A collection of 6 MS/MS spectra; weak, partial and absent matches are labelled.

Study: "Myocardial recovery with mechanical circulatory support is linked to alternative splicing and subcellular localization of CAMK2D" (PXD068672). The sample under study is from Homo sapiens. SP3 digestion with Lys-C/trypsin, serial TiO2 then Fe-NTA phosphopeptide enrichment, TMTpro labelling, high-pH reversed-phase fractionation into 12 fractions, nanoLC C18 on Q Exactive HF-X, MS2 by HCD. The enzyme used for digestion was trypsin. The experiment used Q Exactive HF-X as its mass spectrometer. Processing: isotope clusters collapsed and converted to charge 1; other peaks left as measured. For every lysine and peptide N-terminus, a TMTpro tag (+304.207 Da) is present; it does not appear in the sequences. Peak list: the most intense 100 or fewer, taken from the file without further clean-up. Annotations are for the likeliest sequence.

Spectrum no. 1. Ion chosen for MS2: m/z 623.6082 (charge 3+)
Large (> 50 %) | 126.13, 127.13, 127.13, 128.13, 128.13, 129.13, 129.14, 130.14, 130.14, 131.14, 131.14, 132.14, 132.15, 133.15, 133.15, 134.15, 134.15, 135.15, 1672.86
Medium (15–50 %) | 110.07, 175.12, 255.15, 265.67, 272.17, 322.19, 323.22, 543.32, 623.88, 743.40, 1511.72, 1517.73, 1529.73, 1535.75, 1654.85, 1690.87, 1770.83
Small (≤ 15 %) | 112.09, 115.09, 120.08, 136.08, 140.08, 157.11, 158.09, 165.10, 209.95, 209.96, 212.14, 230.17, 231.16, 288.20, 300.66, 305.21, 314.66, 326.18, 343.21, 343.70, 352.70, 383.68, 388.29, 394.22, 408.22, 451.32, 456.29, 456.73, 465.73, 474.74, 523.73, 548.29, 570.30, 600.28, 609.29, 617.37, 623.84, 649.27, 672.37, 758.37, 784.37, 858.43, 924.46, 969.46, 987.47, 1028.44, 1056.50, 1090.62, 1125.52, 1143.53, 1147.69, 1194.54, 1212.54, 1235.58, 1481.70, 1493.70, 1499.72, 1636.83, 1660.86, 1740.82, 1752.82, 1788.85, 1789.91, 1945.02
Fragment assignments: immonium R-NH3 (112.09) | tag reporter (126.13) | tag reporter (127.13) | tag reporter (127.13) | tag reporter (128.13) | tag reporter (128.13) | tag reporter (129.13) | tag reporter (129.14) | tag reporter (130.14) | tag reporter (130.14) | tag reporter (131.14) | tag reporter (131.14) | tag reporter (132.14) | tag reporter (132.15) | tag reporter (133.15) | tag reporter (133.15) | tag reporter (134.15) | tag reporter (134.15) | tag reporter (135.15) | y1-H2O (157.11) | y1-NH3 (158.09) | y1 (175.12) | b1++ (231.16) | y2-NH3 (255.15) | b2-H3PO4++ (265.67) | y2 (272.17) | cleaved tag (305.21) | b2++ (314.66) | y3-NH3 (326.18) | y3 (343.21) | y4 (456.29) | y5 (543.32) | b3-H3PO4 (617.37) | y6 (672.37) | y7 (743.40) | b4-H3PO4 (784.37) | y8 (858.43) | y9-H2O (969.46) | y9 (987.47) | b6-H3PO4 (1028.44) | y10-H3PO4 (1056.50) | y11-H3PO4 (1143.53)
Sequence: RS(+79.97)SS(+79.97)EDAESLAPR
Assignment confidence: confident, 98%
Other contenders: n/a
Modified residues: phosphorylation on S2 and phosphorylation on S4; Order not shown by the fragments: S3-S4

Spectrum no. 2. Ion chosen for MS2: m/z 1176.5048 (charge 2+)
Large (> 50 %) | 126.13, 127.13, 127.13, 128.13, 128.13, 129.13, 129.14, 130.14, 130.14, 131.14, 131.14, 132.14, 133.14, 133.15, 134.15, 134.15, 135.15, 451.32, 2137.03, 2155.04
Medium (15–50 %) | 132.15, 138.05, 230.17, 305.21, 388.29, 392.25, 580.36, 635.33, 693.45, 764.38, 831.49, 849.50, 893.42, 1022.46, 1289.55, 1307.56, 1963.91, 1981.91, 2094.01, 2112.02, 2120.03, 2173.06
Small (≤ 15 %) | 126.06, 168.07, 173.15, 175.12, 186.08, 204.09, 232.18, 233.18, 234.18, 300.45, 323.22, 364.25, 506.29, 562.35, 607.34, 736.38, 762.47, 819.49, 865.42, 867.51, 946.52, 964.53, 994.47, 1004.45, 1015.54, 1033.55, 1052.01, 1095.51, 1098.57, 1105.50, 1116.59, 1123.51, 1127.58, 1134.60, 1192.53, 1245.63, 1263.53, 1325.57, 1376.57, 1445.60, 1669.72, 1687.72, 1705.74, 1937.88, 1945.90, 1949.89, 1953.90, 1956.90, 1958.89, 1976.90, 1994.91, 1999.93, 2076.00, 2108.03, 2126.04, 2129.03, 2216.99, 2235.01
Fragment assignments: tag reporter (126.13) | tag reporter (127.13) | tag reporter (127.13) | tag reporter (128.13) | tag reporter (128.13) | tag reporter (129.13) | tag reporter (129.14) | tag reporter (130.14) | tag reporter (130.14) | tag reporter (131.14) | tag reporter (131.14) | tag reporter (132.14) | tag reporter (132.15) | tag reporter (133.14) | tag reporter (133.15) | tag reporter (134.15) | tag reporter (134.15) | tag reporter (135.15) | cleaved tag (305.21) | a1 (364.25) | b1 (392.25) | y1 (451.32) | b2 (506.29) | y2-H2O (562.35) | y2 (580.36) | a3 (607.34) | b3 (635.33) | y3 (693.45) | a4 (736.38) | y4-H3PO4 (762.47) | b4 (764.38) | y5-H3PO4 (849.50) | a5 (865.42) | b5 (893.42) | y6-H3PO4 (964.53) | a6 (994.47) | b6-H2O (1004.45) | b6 (1022.46) | a7 (1095.51) | b7-H2O (1105.50) | b7 (1123.51) | b8-H3PO4 (1192.53) | b9-H3PO4 (1307.56)
Sequence: SNEEEETS(+79.97)DSS(+79.97)LEK
Assignment confidence: fairly confident, 95%
Other contenders: n/a
Modified residues: phosphorylation on S8 and phosphorylation on S11; Order not shown by the fragments: S8-S11

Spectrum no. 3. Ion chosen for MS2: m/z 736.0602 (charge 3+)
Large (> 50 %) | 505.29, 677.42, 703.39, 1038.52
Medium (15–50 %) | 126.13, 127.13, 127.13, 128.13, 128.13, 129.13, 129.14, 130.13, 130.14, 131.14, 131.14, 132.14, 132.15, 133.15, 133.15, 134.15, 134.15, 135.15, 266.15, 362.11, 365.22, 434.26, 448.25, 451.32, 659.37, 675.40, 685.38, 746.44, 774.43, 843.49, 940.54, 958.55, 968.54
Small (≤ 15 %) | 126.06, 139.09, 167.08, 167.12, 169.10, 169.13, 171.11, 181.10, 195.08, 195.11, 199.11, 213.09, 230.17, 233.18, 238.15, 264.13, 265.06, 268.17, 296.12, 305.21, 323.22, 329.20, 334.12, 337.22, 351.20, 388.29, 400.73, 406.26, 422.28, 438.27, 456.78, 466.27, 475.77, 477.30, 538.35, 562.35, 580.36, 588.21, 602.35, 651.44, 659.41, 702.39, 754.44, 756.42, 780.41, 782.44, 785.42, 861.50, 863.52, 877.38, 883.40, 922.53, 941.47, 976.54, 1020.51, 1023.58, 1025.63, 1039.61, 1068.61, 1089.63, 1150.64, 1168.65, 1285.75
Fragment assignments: tag reporter (126.13) | tag reporter (127.13) | tag reporter (127.13) | tag reporter (128.13) | tag reporter (128.13) | tag reporter (129.13) | tag reporter (129.14) | tag reporter (130.13) | tag reporter (130.14) | tag reporter (131.14) | tag reporter (131.14) | tag reporter (132.14) | tag reporter (132.15) | tag reporter (133.15) | tag reporter (133.15) | tag reporter (134.15) | tag reporter (134.15) | tag reporter (135.15) | internal PP-CO (167.12) | internal AP (169.10) | internal AV (171.11) | internal PT-H2O (181.10) | internal PP (195.11) | internal PT (199.11) | internal PS(+79.97) (265.06) | internal PPA (266.15) | internal PAV (268.17) | cleaved tag (305.21) | internal PPS(+79.97) (362.11) | internal PPAV (365.22) | a1 (406.26) | b1 (434.26) | y1 (451.32) | internal PPAVT (466.27) | a2 (477.30) | b2 (505.29) | y2-H2O (562.35) | y2 (580.36) | internal PPS(+79.97)PE (588.21) | b3 (602.35) | y3-H2O (659.41) | a4 (675.40) | y3 (677.42) | b4-H2O (685.38) | b4 (703.39) | y4-H3PO4 (746.44) | b5-H2O (782.44) | y5-H3PO4 (843.49) | y6-H3PO4 (940.54) | y5 (941.47) | b7 (968.54) | y6-H2O (1020.51) | y6 (1038.52) | b9-H2O (1150.64) | b9 (1168.65)
Sequence: EAPTPPAVTPPS(+79.97)PEK
Assignment confidence: confident, 99%
Other contenders: n/a
Modified residues: phosphorylation on S12; Order not shown by the fragments: P5-A7, V8-T9, P11-S12

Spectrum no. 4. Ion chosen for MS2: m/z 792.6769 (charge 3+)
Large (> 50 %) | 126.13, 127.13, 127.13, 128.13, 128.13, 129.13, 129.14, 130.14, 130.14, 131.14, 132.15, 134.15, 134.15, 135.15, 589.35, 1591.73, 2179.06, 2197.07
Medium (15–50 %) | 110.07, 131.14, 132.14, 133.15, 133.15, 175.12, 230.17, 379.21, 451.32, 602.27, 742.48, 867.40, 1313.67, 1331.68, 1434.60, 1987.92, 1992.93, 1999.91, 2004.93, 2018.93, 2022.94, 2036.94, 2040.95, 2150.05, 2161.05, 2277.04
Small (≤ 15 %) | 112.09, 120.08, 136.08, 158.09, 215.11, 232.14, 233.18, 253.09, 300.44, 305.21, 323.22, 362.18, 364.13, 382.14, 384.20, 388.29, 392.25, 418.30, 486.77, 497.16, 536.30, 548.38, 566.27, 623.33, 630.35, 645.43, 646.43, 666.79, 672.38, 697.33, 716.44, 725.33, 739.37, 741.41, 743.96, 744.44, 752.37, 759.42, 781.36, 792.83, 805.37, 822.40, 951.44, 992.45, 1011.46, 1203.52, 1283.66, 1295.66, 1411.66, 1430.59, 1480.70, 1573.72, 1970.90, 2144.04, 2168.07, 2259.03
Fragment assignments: immonium R-NH3 (112.09) | immonium F (120.08) | tag reporter (126.13) | tag reporter (127.13) | tag reporter (127.13) | tag reporter (128.13) | tag reporter (128.13) | tag reporter (129.13) | tag reporter (129.14) | tag reporter (130.14) | tag reporter (130.14) | tag reporter (131.14) | tag reporter (131.14) | tag reporter (132.14) | tag reporter (132.15) | tag reporter (133.15) | tag reporter (133.15) | tag reporter (134.15) | tag reporter (134.15) | tag reporter (135.15) | y1-NH3 (158.09) | y1 (175.12) | y2-NH3 (215.11) | y2 (232.14) | cleaved tag (305.21) | y3-NH3 (362.18) | y3 (379.21) | b1 (392.25) | y9-H3PO4++ (486.77) | b3 (536.30) | y5 (589.35) | b4 (623.33) | y6-H3PO4 (672.38) | b5 (752.37) | y7-H3PO4 (759.42) | b6 (867.40) | b8 (1011.46) | y14-H3PO4 (1411.66)
Sequence: SGSSEDSGGAS(+79.97)GRST(+79.97)PLFGR
Assignment confidence: fairly confident, 90%
Other contenders: SGSSEDSGGAS(+79.97)GRS(+79.97)TPLFGR (doubtful, 5%)
Modified residues: phosphorylation on S11 and phosphorylation on T15; Order not shown by the fragments: G2-S3, S7-G8, G9-T15, P16-L17

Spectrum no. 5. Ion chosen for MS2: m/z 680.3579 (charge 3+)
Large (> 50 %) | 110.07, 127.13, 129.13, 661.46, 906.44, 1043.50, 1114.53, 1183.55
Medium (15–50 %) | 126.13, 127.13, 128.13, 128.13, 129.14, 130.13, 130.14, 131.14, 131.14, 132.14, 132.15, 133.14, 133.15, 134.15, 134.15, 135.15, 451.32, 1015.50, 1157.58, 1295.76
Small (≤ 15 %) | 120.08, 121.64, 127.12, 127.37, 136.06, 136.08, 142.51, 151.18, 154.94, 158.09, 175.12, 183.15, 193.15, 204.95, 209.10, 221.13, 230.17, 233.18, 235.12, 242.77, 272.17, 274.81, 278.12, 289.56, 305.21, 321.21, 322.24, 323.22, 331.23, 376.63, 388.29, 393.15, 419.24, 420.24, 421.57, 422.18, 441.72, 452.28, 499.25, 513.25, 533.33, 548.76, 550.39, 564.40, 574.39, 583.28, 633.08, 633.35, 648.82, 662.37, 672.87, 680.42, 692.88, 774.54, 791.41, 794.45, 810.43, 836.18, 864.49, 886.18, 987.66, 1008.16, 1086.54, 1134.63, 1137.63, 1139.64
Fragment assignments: tag reporter (126.13) | tag reporter (127.12) | tag reporter (127.13) | tag reporter (127.13) | tag reporter (128.13) | tag reporter (128.13) | tag reporter (129.13) | tag reporter (129.14) | tag reporter (130.13) | tag reporter (130.14) | tag reporter (131.14) | tag reporter (131.14) | tag reporter (132.14) | tag reporter (132.15) | tag reporter (133.14) | tag reporter (133.15) | tag reporter (134.15) | tag reporter (134.15) | tag reporter (135.15) | immonium Y (136.08) | cleaved tag (305.21) | b1 (420.24) | y1 (451.32) | b2 (533.33) | y2 (564.40) | b3 (662.37) | b4 (791.41)
Sequence: DIEEAIQEY(+79.97)LK
Assignment confidence: fairly confident, 90%
Other contenders: n/a
Modified residues: phosphorylation on Y9; Order not shown by the fragments: A5-Y9

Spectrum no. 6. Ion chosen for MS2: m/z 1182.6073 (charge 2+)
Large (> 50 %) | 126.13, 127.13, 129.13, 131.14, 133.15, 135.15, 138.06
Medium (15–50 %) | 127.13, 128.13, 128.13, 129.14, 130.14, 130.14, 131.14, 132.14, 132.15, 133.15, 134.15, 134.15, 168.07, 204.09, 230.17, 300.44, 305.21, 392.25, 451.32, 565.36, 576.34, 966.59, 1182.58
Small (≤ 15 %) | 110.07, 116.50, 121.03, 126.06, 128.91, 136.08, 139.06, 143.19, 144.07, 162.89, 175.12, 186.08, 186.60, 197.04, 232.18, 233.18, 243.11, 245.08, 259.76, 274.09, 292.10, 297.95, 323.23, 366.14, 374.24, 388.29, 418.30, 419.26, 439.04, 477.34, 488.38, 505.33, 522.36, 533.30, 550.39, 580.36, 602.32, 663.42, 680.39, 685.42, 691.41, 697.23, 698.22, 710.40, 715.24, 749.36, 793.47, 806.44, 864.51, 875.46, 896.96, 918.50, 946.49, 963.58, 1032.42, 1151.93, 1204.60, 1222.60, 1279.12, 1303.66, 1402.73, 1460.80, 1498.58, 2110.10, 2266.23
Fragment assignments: tag reporter (126.13) | tag reporter (127.13) | tag reporter (127.13) | tag reporter (128.13) | tag reporter (128.13) | tag reporter (129.13) | tag reporter (129.14) | tag reporter (130.14) | tag reporter (130.14) | tag reporter (131.14) | tag reporter (131.14) | tag reporter (132.14) | tag reporter (132.15) | tag reporter (133.15) | tag reporter (133.15) | tag reporter (134.15) | tag reporter (134.15) | tag reporter (135.15) | cleaved tag (305.21) | b1 (392.25) | y1 (451.32) | a2 (477.34) | b2 (505.33) | y2 (565.36) | a3 (663.42) | y3 (680.39) | b3 (691.41) | y4 (793.47) | b4 (806.44) | y5 (864.51) | b5-H3PO4 (875.46) | b6-H3PO4 (946.49) | y6 (963.58) | b10-H3PO4 (1204.60) | b11-H3PO4 (1303.66) | b12-H3PO4 (1402.73) | y13-H3PO4 (1460.80)
Sequence: SLWDS(+79.97)ASGGGVVAIDNK
Assignment confidence: leaning, 75%
Other contenders: SLWDSAS(+79.97)GGGVVAIDNK (doubtful, 20%)